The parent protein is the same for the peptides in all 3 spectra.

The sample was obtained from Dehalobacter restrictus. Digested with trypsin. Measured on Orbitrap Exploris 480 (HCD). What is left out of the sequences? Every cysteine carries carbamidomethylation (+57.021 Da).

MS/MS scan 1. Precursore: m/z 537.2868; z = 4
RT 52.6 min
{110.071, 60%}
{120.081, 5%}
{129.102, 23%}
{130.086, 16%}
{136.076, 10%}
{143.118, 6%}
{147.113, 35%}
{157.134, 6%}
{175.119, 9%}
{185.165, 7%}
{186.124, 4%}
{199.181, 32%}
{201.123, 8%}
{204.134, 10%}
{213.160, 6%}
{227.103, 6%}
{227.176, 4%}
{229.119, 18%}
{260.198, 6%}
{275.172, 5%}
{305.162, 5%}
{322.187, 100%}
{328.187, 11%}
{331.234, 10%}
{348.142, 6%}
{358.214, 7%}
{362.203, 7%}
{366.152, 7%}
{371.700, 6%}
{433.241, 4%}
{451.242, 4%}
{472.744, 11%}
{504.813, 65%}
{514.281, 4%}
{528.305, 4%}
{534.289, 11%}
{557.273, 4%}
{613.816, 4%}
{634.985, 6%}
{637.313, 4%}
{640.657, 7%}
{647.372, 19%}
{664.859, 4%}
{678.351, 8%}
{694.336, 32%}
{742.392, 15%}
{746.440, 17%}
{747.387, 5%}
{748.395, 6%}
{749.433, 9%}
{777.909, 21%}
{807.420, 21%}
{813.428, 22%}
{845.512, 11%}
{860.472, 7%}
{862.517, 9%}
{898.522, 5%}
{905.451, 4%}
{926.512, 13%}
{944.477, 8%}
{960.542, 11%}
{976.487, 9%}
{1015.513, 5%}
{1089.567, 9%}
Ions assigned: 147.11: y1+ +K | 204.13: y2+ +G | 275.17: y3+ +A | 362.20: y4+ +S | 637.31: y7+ +SST | 694.34: y8+ +G | 807.42: y9+ +L | 944.48: y10+ +H | 472.74: y10++ | 1015.51: y11+ +A | 664.86: y14++ +VTL | 777.91: y16++ +PE | 640.66: y19+++ +NNH | 678.35: y20+++ +L | 227.18: b2+ +LL | 129.10: y1-H2O+ | 130.09: y1-NH3+ | 186.12: y2-H2O+ | 199.18: a2+ | 322.19: internal LAH | 366.15: internal NNH | 110.07: imm(H)
Rank 1: LLNNHPEVTLAHLGSSTSAGK (almost certain)
Probable co-eluting peptide: RLPM[Oxidation]LDAIK (2+, m/z 536.81): 260.20: y2+ | 331.23: y3+ | 514.28: b4+ | 742.39: b6+ | 813.43: b7+ | 926.51: b8+

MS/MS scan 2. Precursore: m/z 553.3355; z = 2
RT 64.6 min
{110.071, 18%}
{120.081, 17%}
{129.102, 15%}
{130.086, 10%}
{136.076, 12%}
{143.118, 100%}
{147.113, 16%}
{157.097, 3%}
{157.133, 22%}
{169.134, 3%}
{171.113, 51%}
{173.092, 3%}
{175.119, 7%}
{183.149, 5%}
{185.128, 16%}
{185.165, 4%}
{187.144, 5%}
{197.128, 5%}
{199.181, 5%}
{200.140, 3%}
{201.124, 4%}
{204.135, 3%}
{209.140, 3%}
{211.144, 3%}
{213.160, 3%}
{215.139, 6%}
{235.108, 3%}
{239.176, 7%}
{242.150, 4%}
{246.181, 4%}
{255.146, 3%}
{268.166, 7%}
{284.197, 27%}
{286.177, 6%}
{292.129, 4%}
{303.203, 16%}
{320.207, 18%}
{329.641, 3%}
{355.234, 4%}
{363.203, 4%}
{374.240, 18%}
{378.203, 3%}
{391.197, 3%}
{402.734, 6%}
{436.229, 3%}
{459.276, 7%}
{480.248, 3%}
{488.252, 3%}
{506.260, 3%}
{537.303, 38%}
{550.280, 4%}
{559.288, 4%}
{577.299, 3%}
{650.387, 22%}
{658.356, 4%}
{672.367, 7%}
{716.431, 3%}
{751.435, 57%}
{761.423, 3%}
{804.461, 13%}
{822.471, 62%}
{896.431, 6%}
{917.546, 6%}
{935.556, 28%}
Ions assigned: 147.11: y1+ +K | 246.18: y2+ +V | 303.20: y3+ +G | 374.24: y4+ +A | 537.30: y5+ +Y | 650.39: y6+ +I | 751.44: y7+ +T | 822.47: y8+ +A | 935.56: y9+ +L | 171.11: b2+ +GI | 284.20: b3+ +L | 355.23: b4+ +A | 129.10: y1-H2O+ | 130.09: y1-NH3+ | 286.18: y3-NH3+ | 804.46: y8-H2O+ | 402.73: y8-H2O++ | 917.55: y9-H2O+ | 459.28: y9-H2O++ | 143.12: a2+ | 157.10: internal GV | 157.13: internal LA-CO | 173.09: internal AT | 185.13: internal LA | 187.14: internal TI-CO | 197.13: internal TI-H2O | 215.14: internal TI | 235.11: internal YA | 292.13: internal YAG | 378.20: internal TIY | 391.20: internal YAGV | 136.08: imm(Y)
Rank 1: GILATIYAGVK (almost certain)

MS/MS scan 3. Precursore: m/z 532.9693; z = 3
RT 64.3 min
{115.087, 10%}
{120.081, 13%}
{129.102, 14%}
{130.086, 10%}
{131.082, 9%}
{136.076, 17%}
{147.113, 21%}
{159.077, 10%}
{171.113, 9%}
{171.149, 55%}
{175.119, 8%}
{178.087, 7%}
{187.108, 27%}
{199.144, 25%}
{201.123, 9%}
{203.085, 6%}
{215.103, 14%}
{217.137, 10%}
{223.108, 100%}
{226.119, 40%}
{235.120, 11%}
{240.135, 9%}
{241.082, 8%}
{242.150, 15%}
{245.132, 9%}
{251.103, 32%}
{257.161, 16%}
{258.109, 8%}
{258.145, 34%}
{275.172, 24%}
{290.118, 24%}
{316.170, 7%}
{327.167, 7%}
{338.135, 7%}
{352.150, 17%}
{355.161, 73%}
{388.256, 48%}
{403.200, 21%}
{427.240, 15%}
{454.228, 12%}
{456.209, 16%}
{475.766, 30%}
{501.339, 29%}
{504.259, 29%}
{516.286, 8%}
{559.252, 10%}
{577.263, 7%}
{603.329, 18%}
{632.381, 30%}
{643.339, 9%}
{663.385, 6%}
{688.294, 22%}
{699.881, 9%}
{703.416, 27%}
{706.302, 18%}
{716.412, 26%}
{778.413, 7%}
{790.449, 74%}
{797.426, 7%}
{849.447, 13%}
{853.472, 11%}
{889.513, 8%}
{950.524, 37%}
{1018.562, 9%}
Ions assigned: 175.12: y1+ +R | 504.26: y4+ +PMT | 603.33: y5+ +V | 716.41: y6+ +L | 853.47: y7+ +H | 427.24: y7++ | 950.52: y8+ +P | 475.77: y8++ | 643.34: y11++ +SFT | 699.88: y12++ +I | 199.14: b2+ +VV | 171.15: a2+ | 120.08: imm(F)
Rank 1: VVISFTPHLVPMTR (almost certain)
Probable co-eluting peptide: SYTPQEVSAMILQK (3+, m/z 532.28): 147.11: y1+ | 251.10: b2+ | 275.17: y2+ | 352.15: b3+ | 388.26: y3+ | 501.34: y4+ | 577.26: b5+ | 632.38: y5+ | 703.42: y6+ | 706.30: b6+ | 790.45: y7+ | 889.51: y8+ | 1018.56: y9+

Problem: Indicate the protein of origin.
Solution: N-acetyl-gamma-glutamyl-phosphate reductase (argC, A0A857DG37).

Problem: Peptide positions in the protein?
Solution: LLNNHPEVTLAHLGSSTSAGK (20-40), VVISFTPHLVPMTR (223-236), GILATIYAGVK (237-247).

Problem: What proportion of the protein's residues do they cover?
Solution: Coverage = 46/342 residues = 13%.